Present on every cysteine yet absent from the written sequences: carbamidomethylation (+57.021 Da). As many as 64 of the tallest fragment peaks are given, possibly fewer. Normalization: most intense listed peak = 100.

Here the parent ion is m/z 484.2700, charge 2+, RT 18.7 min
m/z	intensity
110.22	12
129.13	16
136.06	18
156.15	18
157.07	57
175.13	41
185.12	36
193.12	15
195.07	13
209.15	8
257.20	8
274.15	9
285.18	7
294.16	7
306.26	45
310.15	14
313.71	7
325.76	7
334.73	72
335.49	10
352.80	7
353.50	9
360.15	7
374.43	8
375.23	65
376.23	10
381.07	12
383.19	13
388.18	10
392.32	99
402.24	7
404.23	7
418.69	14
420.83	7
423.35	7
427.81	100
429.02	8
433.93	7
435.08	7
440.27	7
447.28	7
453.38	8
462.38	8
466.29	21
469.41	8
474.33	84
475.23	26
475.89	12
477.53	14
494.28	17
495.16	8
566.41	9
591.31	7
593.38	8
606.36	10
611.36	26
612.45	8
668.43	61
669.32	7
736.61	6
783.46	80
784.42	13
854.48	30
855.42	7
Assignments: y1 +R = 175.13, y2 +V = 274.15, y3 +T = 375.23, y4 +V = 474.33, y5 +H = 611.36, y5++ = 306.26, y6 +G = 668.43, y6++ = 334.73, y7 +D = 783.46, y7++ = 392.32, y8 +A = 854.48, y8++ = 427.81, b2 +LA = 185.12, b5 +DGH = 494.28, y2-NH3 = 257.20, a5 = 466.29, a2 or y1-H2O = 157.07, H immonium = 110.22, y3 isotope = 376.23, b5 isotope = 495.16, y5 isotope = 612.45, y6 isotope = 669.32, y7 isotope = 784.42, y8 isotope = 855.42
Proposed peptide: LADGHVTVR - near certain, 99%
Mods: none
Molecular formula: C41H70N14O13
Monoisotopic mass: 966.5247 Da
Precursor mass error: +0.8 ppm
Bond coverage: 8 of 8
Neutral mass: 966.525 Da

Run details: The study covers Rhizobium sp. Leaf68 and Sphingomonas sp. Leaf257. The protease used was trypsin. The fragmentation method was HCD, and the measurements were made on Orbitrap Fusion. Fragment masses are of low resolution, good to about 0.5 m/z.